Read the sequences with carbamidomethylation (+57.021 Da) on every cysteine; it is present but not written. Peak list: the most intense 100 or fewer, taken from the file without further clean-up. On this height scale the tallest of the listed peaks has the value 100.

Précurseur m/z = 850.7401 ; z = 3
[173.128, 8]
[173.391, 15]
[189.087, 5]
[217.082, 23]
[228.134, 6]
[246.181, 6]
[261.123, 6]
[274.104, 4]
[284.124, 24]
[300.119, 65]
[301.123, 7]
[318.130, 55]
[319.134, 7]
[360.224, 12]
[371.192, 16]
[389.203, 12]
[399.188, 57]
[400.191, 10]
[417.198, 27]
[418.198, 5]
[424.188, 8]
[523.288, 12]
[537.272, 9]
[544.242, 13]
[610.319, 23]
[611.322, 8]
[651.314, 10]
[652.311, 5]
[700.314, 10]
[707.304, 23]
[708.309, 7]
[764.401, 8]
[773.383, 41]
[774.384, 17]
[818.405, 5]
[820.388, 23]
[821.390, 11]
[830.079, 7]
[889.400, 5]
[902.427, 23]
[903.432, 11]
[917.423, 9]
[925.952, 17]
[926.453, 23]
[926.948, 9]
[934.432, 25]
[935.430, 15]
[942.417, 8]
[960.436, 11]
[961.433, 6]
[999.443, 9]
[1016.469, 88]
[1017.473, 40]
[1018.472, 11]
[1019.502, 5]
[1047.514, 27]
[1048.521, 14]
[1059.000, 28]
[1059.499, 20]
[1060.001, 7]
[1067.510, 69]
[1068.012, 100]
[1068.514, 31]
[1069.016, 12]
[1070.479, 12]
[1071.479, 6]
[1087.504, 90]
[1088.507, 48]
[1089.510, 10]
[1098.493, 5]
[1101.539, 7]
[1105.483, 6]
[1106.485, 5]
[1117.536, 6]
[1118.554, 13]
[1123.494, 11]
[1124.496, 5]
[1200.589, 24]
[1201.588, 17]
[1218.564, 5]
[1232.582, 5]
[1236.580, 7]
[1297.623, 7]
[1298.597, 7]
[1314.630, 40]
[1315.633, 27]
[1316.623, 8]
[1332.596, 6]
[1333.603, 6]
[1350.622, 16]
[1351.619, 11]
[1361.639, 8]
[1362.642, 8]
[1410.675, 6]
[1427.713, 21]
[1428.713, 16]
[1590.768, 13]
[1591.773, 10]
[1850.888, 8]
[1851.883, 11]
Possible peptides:
1) TDTVPADPYYLNLANEYSYNVK (prob. 0.99)
Mods: none
Elemental formula: C116H168N26O39
Mass error: +0.9 ppm
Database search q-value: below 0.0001
From protein: Heme-binding protein A (hbpA, A0A0D8FTQ9)
Neutral mass: 2549.198 Da
Order taken from the database: T1-D2, P5-D7, P8-Y9, V21-K22
Assigned peaks:
189.087 a2
217.082 b2
228.134 int(LN)
246.181 y2
261.123 int(PY)
284.124 int(PAD)
300.119 b3-H2O
301.123 b3-H2O 13C
318.130 b3
319.134 b3 13C
360.224 y3
389.203 a4
399.188 b4-H2O
400.191 b4-H2O 13C
417.198 b4
418.198 b4 13C
424.188 int(PYY)
523.288 y4
537.272 int(PYYL)
544.242 int(PADPY)
610.319 y5
611.322 y5 13C
651.314 int(PYYLN)
700.314 b7
707.304 int(PADPYY)
708.309 int(PADPYY) 13C
764.401 int(PYYLNL)
773.383 y6
774.384 y6 13C
902.427 y7
903.432 y7 13C
925.952 y15^2
926.453 y15^2 13C
926.948 y15^2 13C2
942.417 b9-H2O
960.436 b9
961.433 b9 13C
999.443 y8-NH3
1016.469 y8
1017.473 y8 13C
1018.472 y8 13C2
1059.000 y18-NH3^2
1059.499 y18-NH3^2 13C
1060.001 y18-NH3^2 13C2
1067.510 y18^2
1068.012 y18^2 13C
1068.514 y18^2 13C2
1069.016 y18^2 13C3
1070.479 y9-NH3
1071.479 y9-NH3 13C
1087.504 y9
1088.507 y9 13C
1089.510 y9 13C2
1105.483 b10-H2O
1106.485 b10-H2O 13C
1123.494 b10
1124.496 b10 13C
1200.589 y10
1201.588 y10 13C
1218.564 b11-H2O
1236.580 b11
1314.630 y11
1315.633 y11 13C
1350.622 b12
1351.619 b12 13C
1427.713 y12
1428.713 y12 13C
1590.768 y13
1591.773 y13 13C
1850.888 y15
1851.883 y15 13C

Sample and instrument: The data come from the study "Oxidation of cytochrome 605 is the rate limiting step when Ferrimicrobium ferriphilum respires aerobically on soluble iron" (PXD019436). Sample species: Ferrimicrobium acidiphilum DSM 19497. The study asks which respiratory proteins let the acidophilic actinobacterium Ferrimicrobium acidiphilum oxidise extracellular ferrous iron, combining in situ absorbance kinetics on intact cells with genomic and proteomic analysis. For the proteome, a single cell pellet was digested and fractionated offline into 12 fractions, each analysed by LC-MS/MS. Protein cleavage by trypsin. The spectra come from Orbitrap Fusion, and fragmentation was by HCD.